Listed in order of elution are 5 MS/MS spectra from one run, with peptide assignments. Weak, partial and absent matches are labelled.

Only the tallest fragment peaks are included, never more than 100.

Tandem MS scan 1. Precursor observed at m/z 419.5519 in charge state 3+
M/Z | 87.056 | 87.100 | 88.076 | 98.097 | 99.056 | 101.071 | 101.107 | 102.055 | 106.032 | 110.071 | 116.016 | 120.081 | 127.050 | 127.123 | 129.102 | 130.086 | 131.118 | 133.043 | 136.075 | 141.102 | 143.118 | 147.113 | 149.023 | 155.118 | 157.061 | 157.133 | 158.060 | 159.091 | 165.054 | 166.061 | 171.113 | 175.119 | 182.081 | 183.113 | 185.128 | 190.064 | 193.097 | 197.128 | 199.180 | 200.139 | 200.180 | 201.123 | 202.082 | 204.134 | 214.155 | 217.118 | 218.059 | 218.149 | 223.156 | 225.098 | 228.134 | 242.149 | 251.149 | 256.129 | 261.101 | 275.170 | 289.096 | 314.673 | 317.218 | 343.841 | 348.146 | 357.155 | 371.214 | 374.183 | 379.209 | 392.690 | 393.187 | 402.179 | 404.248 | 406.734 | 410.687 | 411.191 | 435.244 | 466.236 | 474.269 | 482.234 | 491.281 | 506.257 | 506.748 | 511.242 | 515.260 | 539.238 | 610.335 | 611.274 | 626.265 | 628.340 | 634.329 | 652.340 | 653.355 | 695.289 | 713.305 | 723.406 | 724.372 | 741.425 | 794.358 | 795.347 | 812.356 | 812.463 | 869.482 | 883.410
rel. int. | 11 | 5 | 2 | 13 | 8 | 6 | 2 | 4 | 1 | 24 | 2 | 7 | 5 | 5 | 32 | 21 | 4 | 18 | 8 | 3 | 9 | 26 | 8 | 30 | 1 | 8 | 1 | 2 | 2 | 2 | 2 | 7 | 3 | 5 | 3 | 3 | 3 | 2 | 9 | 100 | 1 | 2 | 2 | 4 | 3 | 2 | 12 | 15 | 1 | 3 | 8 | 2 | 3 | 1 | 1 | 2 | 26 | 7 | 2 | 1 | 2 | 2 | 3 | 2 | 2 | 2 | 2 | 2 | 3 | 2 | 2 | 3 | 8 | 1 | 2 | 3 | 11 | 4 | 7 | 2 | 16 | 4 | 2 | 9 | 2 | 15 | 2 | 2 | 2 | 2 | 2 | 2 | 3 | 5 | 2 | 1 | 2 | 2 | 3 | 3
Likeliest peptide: (cam)-GLC(cam)GAIHSSVAK (70%)
Matched peaks: 87.056 is a1+, 101.107 is immonium K, 110.071 is immonium H, 129.102 is y1-H2O+, 130.086 is y1-NH3+, 133.043 is immonium C(cam), 143.118 is int VA-CO, 147.113 is y1+, 157.133 is int AI-CO, 171.113 is int VA, 185.128 is int AI, 190.064 is int C(cam)G-CO, 200.139 is a2+, 201.123 is y2-NH3+, 218.059 is int C(cam)G, 218.149 is y2+, 223.156 is int IH-CO, 225.098 is int HS, 228.134 is b2+, 242.149 is int GAI, 251.149 is int IH, 289.096 is int C(cam)GA, 314.673 is y6++, 317.218 is y3+, 343.841 is y10+++, 371.214 is y7++, 379.209 is int GAIH, 402.179 is int LC(cam)GA, 404.248 is y4+, 406.734 is y8++, 435.244 is y9++, 491.281 is y5+, 506.257 is y10-H2O++, 506.748 is y10-NH3++, 511.242 is b10-H2O++, 515.260 is y10++, 610.335 is y6-H2O+, 628.340 is y6+, 741.425 is y7+, 812.463 is y8+, 869.482 is y9+

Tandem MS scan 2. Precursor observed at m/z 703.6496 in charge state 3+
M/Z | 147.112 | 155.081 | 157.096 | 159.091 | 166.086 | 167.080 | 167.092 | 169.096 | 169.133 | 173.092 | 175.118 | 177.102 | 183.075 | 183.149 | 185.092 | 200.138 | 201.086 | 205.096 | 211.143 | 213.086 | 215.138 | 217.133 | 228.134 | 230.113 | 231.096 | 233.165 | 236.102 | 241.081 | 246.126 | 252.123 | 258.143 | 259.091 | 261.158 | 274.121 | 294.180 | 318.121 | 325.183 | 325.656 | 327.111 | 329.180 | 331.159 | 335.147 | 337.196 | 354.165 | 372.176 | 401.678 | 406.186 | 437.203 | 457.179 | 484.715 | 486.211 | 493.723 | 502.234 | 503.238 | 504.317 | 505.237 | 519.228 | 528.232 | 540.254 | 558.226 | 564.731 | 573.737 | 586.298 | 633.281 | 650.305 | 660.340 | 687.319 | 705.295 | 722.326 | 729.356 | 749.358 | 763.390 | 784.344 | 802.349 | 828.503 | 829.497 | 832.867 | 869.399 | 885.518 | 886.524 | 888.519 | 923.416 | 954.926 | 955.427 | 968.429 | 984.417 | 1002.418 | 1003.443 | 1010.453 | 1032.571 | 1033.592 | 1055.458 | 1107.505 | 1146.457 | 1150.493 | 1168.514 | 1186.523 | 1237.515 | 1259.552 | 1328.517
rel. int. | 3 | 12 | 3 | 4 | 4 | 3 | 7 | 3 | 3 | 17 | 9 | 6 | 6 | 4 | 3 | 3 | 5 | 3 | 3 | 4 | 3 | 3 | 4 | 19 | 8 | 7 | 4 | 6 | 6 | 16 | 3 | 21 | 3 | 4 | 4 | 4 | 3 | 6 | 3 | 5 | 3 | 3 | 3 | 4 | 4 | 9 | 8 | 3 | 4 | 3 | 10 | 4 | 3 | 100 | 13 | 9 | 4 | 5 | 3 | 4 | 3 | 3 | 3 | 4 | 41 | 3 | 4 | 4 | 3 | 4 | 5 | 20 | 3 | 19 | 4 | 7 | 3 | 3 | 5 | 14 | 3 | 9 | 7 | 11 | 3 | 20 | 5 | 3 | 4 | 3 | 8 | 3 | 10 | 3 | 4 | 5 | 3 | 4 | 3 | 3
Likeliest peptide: EAPFTH(cam)FDPSC(cam)LFPAC(cam)R (70%)
Matched peaks: 157.096 is int PS-CO, 167.080 is int PS-H2O, 169.096 is int AP, 173.092 is a2+, 175.118 is y1+, 183.075 is b2-H2O+, 185.092 is int PS, 201.086 is b2+, 213.086 is int DP, 233.165 is int LF-CO, 246.126 is int C(cam)L-CO, 252.123 is y4++, 261.158 is int LF, 274.121 is int C(cam)L, 318.121 is y2-NH3+, 325.656 is y5++, 335.147 is y2+, 406.186 is y3+, 457.179 is int H(cam)FD, 486.211 is y4-NH3+, 503.238 is y4+, 540.254 is int PFTH(cam), 558.226 is int TH(cam)FD, 633.281 is y5-NH3+, 650.305 is y5+, 687.319 is int PFTH(cam)F, 722.326 is b6-H2O+, 763.390 is y6+, 802.349 is int PFTH(cam)FD, 832.867 is y13++, 869.399 is b7-H2O+, 923.416 is y7+, 954.926 is y15++, 955.427 is y15++ iso1, 984.417 is b8-H2O+, 1010.453 is y8+, 1107.505 is y9+, 1186.523 is b10+

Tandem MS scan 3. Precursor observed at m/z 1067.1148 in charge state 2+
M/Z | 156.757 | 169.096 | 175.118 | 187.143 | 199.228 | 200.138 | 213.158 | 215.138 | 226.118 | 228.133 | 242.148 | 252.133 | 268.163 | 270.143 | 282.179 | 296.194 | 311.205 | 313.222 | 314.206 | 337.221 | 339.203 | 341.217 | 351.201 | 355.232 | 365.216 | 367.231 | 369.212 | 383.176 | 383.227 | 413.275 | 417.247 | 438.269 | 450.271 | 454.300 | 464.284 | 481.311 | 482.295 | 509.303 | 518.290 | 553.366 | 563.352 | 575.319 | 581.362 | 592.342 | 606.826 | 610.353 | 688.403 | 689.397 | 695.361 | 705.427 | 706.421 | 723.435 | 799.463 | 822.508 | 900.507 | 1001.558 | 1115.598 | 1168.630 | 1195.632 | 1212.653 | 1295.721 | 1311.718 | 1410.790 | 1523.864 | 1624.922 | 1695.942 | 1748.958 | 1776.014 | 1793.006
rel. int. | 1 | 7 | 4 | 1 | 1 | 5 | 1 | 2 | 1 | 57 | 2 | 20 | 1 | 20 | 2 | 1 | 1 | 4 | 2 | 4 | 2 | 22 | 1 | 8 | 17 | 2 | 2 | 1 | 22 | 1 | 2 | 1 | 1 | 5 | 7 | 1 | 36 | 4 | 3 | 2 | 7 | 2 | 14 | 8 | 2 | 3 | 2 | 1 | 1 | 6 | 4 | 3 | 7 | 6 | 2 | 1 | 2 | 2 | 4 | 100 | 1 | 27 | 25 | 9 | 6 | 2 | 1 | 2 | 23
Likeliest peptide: (cam)-LGIPATIVVPNTTPALTIER (75%)
Matched peaks: 169.096 is int PA, 175.118 is y1+, 187.143 is int TI-CO, 200.138 is a2+, 213.158 is int IV, 215.138 is int TI, 228.133 is b2+, 252.133 is int PAT-H2O, 268.163 is int GIP, 270.143 is int PAT, 282.179 is int IPA, 296.194 is int VVP, 313.222 is a3+, 314.206 is int TIV, 339.203 is int GIPA, 341.217 is b3+, 383.227 is int IPAT, 413.275 is int TIVV, 417.247 is y3+, 438.269 is b4+, 481.311 is a5+, 482.295 is int PATIV, 509.303 is b5+, 518.290 is y4+, 581.362 is int PATIVV, 592.342 is b6-H2O+, 606.826 is y11++, 610.353 is b6+, 705.427 is b7-H2O+, 723.435 is b7+, 799.463 is y7+, 822.508 is b8+, 900.507 is y8+, 1001.558 is y9+, 1115.598 is y10+, 1195.632 is y11-NH3+, 1212.653 is y11+, 1311.718 is y12+, 1410.790 is y13+, 1523.864 is y14+, 1624.922 is y15+, 1695.942 is y16+, 1793.006 is y17+

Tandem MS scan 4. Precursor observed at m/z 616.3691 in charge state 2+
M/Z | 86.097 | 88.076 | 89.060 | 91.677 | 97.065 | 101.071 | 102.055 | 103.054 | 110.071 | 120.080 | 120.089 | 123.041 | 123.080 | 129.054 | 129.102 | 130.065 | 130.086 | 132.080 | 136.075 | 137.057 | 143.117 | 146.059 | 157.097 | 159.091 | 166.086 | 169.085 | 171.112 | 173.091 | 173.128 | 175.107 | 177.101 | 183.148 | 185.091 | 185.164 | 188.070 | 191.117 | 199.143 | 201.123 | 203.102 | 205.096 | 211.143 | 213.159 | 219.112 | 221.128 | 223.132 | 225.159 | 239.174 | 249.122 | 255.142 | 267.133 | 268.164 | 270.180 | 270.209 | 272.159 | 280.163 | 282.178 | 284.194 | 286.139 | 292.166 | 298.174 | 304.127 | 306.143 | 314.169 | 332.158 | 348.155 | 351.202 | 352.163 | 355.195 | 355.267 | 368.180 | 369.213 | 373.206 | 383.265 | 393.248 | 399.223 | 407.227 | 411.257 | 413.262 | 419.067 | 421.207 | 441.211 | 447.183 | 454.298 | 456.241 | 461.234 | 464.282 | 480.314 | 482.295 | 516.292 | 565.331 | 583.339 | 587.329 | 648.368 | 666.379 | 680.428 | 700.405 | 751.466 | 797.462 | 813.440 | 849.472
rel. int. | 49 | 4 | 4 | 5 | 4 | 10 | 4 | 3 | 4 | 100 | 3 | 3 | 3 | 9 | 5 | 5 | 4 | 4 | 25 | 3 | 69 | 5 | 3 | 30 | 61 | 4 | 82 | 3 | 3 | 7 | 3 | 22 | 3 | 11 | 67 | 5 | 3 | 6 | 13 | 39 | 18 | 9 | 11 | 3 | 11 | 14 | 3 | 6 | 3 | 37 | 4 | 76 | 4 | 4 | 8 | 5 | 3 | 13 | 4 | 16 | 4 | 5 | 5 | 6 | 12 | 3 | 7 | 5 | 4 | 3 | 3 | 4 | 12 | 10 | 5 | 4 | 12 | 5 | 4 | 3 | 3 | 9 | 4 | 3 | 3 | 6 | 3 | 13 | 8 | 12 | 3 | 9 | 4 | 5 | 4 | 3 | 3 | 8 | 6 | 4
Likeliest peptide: AVVLPISLATTF (99%)
PTMs: none
Intensity explained: 57%
Backbone bonds with an ion: 8 of 11
Specificity: one end was not made by the enzyme
Matched peaks: 86.097 is immonium L/I, 120.080 is immonium F, 143.117 is a2+, 166.086 is y1+, 171.112 is b2+, 173.091 is int AT, 173.128 is int IS-CO, 175.107 is int TT-CO, 183.148 is int LP-CO, 185.091 is int TT-H2O, 185.164 is int VL-CO, 199.143 is int VV, 201.123 is int IS, 203.102 is int TT, 211.143 is int LP, 213.159 is int VL, 249.122 is y2-H2O+, 267.133 is y2+, 270.180 is b3+, 272.159 is int SLA, 280.163 is int PIS-H2O, 298.174 is int PIS, 355.267 is a4+, 368.180 is y3+, 373.206 is int SLAT, 383.265 is b4+, 411.257 is int LPIS, 421.207 is y4-H2O+, 480.314 is b5+, 482.295 is int PISLA, 583.339 is int PISLAT, 680.428 is b7+, 849.472 is y8+

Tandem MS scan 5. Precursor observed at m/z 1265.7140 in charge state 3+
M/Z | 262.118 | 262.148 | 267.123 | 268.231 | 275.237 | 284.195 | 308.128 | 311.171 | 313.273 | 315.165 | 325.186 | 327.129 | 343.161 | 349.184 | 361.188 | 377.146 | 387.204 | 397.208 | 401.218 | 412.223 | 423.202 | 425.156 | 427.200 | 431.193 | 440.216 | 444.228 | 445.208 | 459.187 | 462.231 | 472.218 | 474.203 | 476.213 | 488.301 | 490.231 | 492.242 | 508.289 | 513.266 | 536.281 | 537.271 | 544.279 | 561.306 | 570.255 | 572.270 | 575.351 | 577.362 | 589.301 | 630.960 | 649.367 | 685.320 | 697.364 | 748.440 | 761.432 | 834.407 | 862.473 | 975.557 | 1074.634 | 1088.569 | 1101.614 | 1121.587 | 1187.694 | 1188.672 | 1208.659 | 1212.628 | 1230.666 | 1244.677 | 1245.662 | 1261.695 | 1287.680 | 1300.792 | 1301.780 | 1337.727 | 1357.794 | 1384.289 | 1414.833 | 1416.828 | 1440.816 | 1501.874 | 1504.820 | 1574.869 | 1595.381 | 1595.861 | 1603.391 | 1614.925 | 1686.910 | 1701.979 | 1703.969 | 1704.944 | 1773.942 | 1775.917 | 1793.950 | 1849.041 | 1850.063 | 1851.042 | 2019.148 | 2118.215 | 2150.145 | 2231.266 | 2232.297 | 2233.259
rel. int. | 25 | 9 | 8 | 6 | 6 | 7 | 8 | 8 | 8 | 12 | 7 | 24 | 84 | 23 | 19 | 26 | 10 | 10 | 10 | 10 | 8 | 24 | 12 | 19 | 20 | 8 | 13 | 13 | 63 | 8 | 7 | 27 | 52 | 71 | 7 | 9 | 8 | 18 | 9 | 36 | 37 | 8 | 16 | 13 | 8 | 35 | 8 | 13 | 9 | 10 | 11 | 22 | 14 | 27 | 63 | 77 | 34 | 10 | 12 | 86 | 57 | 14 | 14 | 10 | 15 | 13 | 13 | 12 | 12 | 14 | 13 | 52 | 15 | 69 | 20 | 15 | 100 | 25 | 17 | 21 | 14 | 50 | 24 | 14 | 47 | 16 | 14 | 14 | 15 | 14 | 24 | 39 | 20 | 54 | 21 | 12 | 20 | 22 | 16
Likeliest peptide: LDNFVPNDLPTSHILVGLFSISGGLIVITWLLSSR isolated at M+1 (90%)
PTMs: none
Intensity explained: 56%
Backbone bonds with an ion: 21 of 34
Matched peaks: 262.118 is int NF, 262.148 is y2+, 284.195 is int GLI, 311.171 is int VPN, 315.165 is a3+, 327.129 is int PND, 343.161 is b3+, 349.184 is y3+, 377.146 is int DNF, 401.218 is int ITW, 462.231 is a4+, 472.218 is b4-H2O+, 476.213 is int DNFV, 490.231 is b4+, 536.281 is int PTSHI, 572.270 is b5-NH3+, 575.351 is y5+, 589.301 is b5+, 649.367 is int PTSHIL, 761.432 is y6+, 862.473 is y7+, 975.557 is y8+, 1074.634 is y9+, 1187.694 is y10+, 1300.792 is y11+, 1357.794 is y12+, 1414.833 is y13+, 1501.874 is y14+, 1603.391 is y30++, 1614.925 is y15+, 1701.979 is y16+, 1775.917 is b16+, 1849.041 is y17+, 2019.148 is y19+, 2118.215 is y20+, 2231.266 is y21+

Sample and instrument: Runs compare knockout and wild-type samples across two acquisition batches. The later batch pairs liver and lung samples from individual knockout and wild-type animals; the earlier batch splits samples into H and L groups. Sample details: material: liver. The enzyme used for digestion was trypsin. Fragmentation method: HCD.